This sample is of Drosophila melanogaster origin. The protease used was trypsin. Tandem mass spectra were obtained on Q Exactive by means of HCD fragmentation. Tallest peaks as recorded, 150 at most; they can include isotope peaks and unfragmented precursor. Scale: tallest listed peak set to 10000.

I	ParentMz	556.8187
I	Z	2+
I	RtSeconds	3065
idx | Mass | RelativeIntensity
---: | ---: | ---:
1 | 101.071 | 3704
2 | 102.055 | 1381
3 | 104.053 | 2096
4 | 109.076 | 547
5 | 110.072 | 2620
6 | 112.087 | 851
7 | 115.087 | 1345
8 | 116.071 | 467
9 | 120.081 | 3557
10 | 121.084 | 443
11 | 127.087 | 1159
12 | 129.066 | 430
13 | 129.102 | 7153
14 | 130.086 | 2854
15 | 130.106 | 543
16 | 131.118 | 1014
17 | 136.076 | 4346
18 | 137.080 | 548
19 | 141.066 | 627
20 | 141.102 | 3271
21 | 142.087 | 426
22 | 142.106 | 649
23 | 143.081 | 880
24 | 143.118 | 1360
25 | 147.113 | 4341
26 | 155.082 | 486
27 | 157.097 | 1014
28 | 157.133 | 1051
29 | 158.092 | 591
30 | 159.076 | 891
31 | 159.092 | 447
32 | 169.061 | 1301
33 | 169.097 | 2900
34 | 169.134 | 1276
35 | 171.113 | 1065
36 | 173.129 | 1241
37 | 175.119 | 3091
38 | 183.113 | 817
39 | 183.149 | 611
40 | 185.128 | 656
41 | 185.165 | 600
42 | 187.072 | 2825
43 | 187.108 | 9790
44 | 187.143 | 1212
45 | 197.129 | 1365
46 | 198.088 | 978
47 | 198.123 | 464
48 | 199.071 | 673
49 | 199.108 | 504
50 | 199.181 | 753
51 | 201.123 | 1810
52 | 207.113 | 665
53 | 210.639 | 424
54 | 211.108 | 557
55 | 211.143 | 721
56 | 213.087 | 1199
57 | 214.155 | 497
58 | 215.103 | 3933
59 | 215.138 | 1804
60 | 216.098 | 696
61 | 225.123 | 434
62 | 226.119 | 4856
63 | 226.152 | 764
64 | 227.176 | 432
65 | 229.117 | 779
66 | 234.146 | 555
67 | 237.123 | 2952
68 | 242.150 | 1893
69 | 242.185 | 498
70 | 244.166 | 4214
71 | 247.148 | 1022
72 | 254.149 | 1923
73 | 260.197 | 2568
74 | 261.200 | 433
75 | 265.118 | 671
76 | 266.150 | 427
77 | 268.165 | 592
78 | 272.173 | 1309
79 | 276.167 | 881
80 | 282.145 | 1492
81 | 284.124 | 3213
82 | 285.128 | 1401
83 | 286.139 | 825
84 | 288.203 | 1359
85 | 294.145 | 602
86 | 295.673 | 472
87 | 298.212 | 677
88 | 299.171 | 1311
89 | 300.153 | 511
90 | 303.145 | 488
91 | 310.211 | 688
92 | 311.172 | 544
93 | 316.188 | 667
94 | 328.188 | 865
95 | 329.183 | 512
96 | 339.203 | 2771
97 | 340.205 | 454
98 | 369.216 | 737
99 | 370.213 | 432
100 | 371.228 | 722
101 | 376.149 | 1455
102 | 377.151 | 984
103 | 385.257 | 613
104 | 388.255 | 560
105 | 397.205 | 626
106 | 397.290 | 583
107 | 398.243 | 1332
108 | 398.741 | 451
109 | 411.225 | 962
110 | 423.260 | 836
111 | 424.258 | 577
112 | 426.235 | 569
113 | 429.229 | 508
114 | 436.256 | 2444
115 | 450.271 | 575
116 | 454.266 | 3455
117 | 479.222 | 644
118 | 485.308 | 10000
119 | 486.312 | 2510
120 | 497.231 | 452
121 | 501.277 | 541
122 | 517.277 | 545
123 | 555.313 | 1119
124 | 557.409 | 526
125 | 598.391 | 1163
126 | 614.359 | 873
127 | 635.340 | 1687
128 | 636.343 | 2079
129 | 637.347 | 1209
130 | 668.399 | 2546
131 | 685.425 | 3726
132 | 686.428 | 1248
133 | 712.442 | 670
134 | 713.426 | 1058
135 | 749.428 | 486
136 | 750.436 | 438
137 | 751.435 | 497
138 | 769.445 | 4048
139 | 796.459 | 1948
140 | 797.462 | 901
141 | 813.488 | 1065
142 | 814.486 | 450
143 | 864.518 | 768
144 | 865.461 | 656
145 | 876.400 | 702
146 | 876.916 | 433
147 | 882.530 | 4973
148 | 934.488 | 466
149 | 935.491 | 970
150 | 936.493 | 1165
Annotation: y1 +K 147.113, y2 +L 260.197, y3 +Q 388.255, y4 +P 485.308, y5 +L 598.391, y6 +S 685.425, y7 +Q 813.488, b2 +EG 187.072, b3 +L 300.153, y1-18 129.102, y1-17 130.086, y2-18 242.185, y3-17 371.228, y6-17 668.399, y7-17 796.459, y7-18(2+) 398.243, b2-18 169.061, b3-18 282.145, b5-18 497.231, a1 102.055, a2 159.076, GLQ internal 299.171, LQS-18 internal 311.172, LQS internal 329.183, LPQ internal 339.203, QSLP internal 426.235, immonium Q 101.071, y1-18+i 130.106, y2+i 261.200, LPQ internal+i 340.205, y7-18(2+)+i 398.741, y4+i 486.312, y6+i 686.428, y7-17+i 797.462, y7+i 814.486
Possible sequences:
1) EGLQSLPQLK [99%]
Elemental formula: C49H85N13O16; Precursor error: -0.8 ppm; Share of listed intensity explained: 31%; Order not fixed by the main ion series: E1-G2